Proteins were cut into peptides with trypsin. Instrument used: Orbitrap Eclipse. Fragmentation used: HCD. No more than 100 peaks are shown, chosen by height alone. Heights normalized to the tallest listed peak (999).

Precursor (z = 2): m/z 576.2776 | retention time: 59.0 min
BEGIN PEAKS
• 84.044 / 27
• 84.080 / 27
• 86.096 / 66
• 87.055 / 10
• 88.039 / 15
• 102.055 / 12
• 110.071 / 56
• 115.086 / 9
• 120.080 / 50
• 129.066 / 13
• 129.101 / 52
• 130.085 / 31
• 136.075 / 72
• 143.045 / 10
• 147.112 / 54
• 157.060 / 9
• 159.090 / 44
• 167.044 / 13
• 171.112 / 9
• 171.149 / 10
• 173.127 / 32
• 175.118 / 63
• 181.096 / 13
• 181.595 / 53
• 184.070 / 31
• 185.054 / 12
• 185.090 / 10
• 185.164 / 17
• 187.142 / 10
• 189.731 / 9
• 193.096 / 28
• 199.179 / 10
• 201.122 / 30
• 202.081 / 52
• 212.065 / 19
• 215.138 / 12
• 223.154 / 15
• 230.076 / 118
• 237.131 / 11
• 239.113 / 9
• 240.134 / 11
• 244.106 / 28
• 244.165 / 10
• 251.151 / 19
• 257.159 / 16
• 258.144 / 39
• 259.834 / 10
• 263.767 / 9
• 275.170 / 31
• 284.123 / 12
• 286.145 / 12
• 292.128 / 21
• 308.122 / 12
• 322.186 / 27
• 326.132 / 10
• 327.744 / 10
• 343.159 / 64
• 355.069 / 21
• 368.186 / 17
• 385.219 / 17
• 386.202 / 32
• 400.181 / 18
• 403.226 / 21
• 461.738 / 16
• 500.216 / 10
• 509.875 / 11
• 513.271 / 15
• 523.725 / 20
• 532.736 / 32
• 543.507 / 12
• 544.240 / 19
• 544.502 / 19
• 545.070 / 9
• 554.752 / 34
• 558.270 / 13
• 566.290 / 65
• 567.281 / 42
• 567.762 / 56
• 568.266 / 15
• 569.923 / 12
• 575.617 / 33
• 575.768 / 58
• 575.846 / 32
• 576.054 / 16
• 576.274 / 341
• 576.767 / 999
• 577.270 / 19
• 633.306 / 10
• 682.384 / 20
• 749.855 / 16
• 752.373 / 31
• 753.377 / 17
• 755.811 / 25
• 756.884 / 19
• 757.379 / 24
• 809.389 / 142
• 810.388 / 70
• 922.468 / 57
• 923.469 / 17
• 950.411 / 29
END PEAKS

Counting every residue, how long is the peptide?
Residues: 9.

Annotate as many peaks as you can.
147.112 is y1 +K; 275.170 is y2 +Q; 403.226 is y3 +Q; 566.290 is y4 +Y; 752.373 is y5 +W; 809.389 is y6 +G; 922.468 is y7 +L; 461.738 is y7++; 230.076 is b2 +ND; 343.159 is b3 +L; 400.181 is b4 +G; 129.101 is y1-H2O; 130.085 is y1-NH3; 257.159 is y2-H2O; 258.144 is y2-NH3; 385.219 is y3-H2O; 386.202 is y3-NH3; 212.065 is b2-H2O; 326.132 is b3-NH3; 87.055 is a1; 202.081 is a2; 567.762 is parent-NH3++; 576.274 is parent++; 171.112 is int. LG; 244.106 is int. GW; 292.128 is int. YQ; 84.044 is immonium Q-NH3; 84.080 is immonium K-NH3; 86.096 is immonium L/I; 88.039 is immonium D; 136.075 is immonium Y; 159.090 is immonium W; 568.266 is parent-NH3++ isotope; 753.377 is y5 isotope; 810.388 is y6 isotope; 923.469 is y7 isotope

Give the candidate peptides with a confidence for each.
NDLGWYQQK
Chance of being right: 99%

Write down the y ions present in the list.
y1, y2, y3, y4, y5, y6 and y7.

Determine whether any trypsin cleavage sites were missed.
Zero.